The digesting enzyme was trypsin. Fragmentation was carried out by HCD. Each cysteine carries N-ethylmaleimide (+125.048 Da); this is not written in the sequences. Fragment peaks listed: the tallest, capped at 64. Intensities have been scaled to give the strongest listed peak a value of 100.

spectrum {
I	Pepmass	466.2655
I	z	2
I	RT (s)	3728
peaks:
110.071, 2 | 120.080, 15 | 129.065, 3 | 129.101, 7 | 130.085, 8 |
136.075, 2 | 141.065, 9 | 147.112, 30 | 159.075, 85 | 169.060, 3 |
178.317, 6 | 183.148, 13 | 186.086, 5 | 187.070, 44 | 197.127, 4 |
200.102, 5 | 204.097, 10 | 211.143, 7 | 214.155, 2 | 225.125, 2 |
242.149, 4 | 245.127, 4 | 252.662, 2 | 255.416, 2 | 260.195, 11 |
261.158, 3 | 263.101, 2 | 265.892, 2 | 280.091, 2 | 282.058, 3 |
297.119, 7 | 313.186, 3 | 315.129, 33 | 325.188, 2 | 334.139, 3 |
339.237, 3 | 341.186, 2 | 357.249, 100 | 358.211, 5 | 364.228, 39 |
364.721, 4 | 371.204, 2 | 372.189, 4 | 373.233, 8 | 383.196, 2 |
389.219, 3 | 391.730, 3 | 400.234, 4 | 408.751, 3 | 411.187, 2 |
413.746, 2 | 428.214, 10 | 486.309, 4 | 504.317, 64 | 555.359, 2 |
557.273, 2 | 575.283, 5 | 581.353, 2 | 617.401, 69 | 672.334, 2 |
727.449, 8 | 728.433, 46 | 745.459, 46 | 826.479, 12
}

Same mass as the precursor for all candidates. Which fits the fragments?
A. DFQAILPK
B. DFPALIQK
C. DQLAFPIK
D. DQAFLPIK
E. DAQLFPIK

E, sequence DAQLFPIK.

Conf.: 99%
Peak identities:
120.08 immonium F
129.10 y_1-H2O
130.09 y_1-NH3
147.11 y_1
159.08 a_2
169.06 b_2-H2O
183.15 internal PI-CO
187.07 b_2
200.10 internal AQ
211.14 internal PI
214.16 internal QL-CO
242.15 internal QL
245.13 internal FP
252.66 y_4^2+
260.20 y_2
261.16 internal LF
297.12 b_3-H2O
313.19 internal AQL
315.13 b_3
339.24 y_3-H2O
357.25 y_3
358.21 internal LFP
364.72 y_6-NH3^2+
373.23 y_6^2+
389.22 internal QLF
400.23 y_7-NH3^2+
408.75 y_7^2+
411.19 b_4-NH3
428.21 b_4
486.31 y_4-H2O
504.32 y_4
557.27 b_5-H2O
575.28 b_5
617.40 y_5
672.33 b_6
728.43 y_6-NH3
745.46 y_6